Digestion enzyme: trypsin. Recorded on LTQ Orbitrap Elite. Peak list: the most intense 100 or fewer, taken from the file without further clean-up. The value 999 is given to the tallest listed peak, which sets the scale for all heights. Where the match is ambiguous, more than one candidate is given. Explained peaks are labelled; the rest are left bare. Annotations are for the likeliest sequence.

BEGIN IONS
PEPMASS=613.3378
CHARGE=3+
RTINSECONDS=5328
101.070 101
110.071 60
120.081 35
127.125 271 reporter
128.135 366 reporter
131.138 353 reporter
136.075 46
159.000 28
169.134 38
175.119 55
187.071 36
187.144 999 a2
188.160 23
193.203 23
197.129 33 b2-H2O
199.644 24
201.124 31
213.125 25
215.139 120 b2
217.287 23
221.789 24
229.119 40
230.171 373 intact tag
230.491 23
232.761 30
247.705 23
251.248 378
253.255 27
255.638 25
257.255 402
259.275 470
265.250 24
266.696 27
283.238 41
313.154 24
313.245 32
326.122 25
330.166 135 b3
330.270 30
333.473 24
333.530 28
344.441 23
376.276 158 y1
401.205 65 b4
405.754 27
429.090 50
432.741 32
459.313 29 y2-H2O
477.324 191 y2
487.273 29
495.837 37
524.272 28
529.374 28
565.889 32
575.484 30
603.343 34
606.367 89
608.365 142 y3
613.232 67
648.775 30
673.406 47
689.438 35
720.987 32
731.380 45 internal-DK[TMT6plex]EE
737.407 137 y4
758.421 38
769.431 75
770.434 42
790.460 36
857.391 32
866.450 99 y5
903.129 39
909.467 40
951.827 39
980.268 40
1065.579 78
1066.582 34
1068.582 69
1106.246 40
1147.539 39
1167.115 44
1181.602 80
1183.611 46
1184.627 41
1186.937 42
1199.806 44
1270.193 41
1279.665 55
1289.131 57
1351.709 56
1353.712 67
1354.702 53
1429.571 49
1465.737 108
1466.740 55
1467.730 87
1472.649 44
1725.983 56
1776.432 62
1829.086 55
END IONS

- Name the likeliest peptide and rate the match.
  TLDAVDK[TMT6plex]EEMTK[TMT6plex] [0.99]

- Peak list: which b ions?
  b2, b3 and b4.